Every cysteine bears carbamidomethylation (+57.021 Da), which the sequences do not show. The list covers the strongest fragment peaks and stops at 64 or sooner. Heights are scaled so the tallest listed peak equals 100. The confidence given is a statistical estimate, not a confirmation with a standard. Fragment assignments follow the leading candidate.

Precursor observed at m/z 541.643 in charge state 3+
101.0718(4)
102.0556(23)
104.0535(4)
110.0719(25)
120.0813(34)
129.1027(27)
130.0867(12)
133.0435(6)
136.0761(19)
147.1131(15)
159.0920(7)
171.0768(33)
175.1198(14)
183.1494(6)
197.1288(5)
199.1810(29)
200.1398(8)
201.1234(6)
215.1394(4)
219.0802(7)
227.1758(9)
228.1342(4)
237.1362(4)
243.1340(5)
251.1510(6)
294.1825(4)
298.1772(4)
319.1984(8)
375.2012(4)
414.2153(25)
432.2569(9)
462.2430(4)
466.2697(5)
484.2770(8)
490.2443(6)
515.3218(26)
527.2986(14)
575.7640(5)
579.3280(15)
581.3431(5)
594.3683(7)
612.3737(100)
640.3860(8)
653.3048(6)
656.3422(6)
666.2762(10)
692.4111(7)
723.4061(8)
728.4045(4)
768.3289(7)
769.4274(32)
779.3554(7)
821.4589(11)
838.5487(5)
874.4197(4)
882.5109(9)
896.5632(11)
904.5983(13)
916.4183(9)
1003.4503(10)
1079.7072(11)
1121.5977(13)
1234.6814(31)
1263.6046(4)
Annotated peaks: 147.1131 -> y1 +K | 319.1984 -> y3 +TA | 515.3218 -> y5 +PV | 612.3737 -> y6 +P | 414.2153 -> b3 +LYH | 527.2986 -> b4 +L | 640.3860 -> b5 +L | 769.4274 -> b6 +E | 882.5109 -> b7 +L | 129.1027 -> y1-H2O | 130.0867 -> y1-NH3 | 200.1398 -> y2-H2O | 201.1234 -> y2-NH3 | 594.3683 -> y6-H2O | 298.1772 -> y6-NH3^2 | 723.4061 -> y7-H2O | 197.1288 -> internal PV | 199.1810 -> internal LL-CO | 215.1394 -> internal LE-CO | 227.1758 -> internal LL | 243.1340 -> internal LE | 251.1510 -> internal HL | 294.1825 -> internal PPV | 466.2697 -> internal PPVTA | 102.0556 -> imm E | 110.0719 -> imm H | 136.0761 -> imm Y
Leading candidate: LYHLLELEPPVTAK
Assignment confidence: very strong
Mods: none
Molecular formula: C77H123N17O21
Matched intensity: 56%
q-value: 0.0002
From protein: J domain-containing protein (Tb10.6k15.1690, Q38A91)
Measured neutral mass: 1621.907 Da

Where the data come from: organism=Trypanosoma brucei. Conditions of this sample: material: cells; time: bloodstream form. The sample was digested using trypsin. Note that the instrument was Q Exactive. Processing: isotope clusters collapsed and converted to charge 1; other peaks left as measured.